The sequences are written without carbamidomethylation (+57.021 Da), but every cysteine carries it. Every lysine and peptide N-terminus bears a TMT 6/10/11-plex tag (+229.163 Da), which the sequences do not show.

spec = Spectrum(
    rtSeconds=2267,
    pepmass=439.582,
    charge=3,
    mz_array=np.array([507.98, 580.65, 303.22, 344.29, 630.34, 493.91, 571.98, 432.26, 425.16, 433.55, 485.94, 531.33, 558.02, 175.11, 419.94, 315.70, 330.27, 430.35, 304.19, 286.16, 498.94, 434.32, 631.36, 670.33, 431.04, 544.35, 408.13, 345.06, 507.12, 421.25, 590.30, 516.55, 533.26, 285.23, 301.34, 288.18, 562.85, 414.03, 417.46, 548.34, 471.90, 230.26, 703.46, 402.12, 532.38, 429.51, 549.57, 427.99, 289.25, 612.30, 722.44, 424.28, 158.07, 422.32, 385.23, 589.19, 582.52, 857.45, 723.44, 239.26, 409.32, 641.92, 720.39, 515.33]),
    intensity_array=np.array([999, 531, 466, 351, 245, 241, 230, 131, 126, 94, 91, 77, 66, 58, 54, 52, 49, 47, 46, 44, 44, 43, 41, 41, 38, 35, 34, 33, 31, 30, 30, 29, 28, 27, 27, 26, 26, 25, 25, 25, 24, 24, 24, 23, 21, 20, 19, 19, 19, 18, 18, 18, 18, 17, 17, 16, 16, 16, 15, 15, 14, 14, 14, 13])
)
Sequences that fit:
  AMVRPTEQR (prob. 99%)
Modifications: only the fixed ones
Formula: C52[13C]4H98N17[15N]O16S
Theoretical neutral mass: 1315.7233 Da
Intensity explained: 57%
Cleavages seen: 6 of 8
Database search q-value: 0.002
Protein match: 3-ketodihydrosphingosine reductase (PAPYR_7502, A0ABQ8UCV7)
Organism: Paratrimastix pyriformis
Measured neutral mass: 1315.724 Da
Order taken from the database: M2-V3, T6-E7
Annotated peaks: 175.11 is y1; 285.23 is y2-18; 286.16 is y2-17; 301.34 is b1; 303.22 is y2; 315.70 is y5^2+; 344.29 is b4^2+; 432.26 is y3 or b2; 433.55 is p-18^3+; 507.98 is b7^2+; 531.33 is b3; 532.38 is b3 isotope; 533.26 is y4; 571.98 is b8^2+; 630.34 is y5; 631.36 is y5 isotope

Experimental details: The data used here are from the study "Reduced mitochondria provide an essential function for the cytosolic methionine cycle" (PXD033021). The sample comes from Paratrimastix pyriformis. The study maps the subcellular proteome of the free-living anaerobic flagellate Paratrimastix pyriformis, which has reduced mitochondria, using LOPIT. Differential centrifugation fractions were TMT-labelled, pooled into one multiplex and split into high-pH reversed-phase fractions, to assign proteins to organelles including those of one-carbon folate metabolism. Peptides were generated by digestion with trypsin. Spectra were acquired by CID fragmentation; the instrument was Orbitrap Fusion. Fragment masses are of low resolution, good to about 0.5 m/z.